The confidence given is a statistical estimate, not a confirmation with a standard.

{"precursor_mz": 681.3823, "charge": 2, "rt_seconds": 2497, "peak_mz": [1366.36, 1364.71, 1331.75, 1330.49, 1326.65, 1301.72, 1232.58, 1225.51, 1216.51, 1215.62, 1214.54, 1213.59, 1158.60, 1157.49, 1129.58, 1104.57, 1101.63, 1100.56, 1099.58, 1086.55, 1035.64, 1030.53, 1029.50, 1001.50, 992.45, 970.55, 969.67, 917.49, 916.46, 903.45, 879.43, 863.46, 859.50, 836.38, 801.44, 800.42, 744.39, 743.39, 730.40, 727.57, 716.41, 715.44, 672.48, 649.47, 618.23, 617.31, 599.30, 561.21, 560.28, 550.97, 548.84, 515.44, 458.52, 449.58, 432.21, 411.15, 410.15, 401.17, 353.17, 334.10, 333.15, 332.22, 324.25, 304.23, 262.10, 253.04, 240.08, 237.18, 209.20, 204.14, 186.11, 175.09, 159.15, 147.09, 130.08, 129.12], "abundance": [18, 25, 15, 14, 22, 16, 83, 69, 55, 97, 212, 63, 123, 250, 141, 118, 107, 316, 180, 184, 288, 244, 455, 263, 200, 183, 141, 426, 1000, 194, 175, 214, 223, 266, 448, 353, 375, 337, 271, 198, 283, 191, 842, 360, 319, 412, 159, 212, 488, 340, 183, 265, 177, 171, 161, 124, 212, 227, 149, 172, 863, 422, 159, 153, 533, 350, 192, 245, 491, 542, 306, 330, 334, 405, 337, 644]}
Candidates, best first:
1) FNAIGEAVKAVSR: 99%
Calculated mass: 1360.7463 Da
Matched intensity: 38%
Backbone bonds with an ion: 10 of 12
Residues whose order the peaks leave open: A7-V8, V11-S12
Ions assigned: {"y(1)+": 175.09, "y(2)+ or b(2)+": 262.10, "b(3)+": 333.15, "y(4)+": 432.21, "y(10)++": 515.44, "y(11)++ or b(11)++": 550.97, "y(5)+": 560.28, "y(5)+ M+1": 561.21, "p-H2O++": 672.48, "y(7)+": 730.40, "y(8)+": 859.50, "y(9)+": 916.46, "y(9)+ M+1": 917.49, "b(10)+": 1001.50, "y(10)+": 1029.50, "y(10)+ M+1": 1030.53, "y(11)+": 1100.56, "y(11)+ M+1": 1101.63, "y(12)+": 1214.54, "y(12)+ M+1": 1215.62}

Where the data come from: The digestion used trypsin. For these measurements the instrument was Orbitrap Fusion and fragmentation was done by HCD. Fragment masses are of low resolution, good to about 0.5 m/z.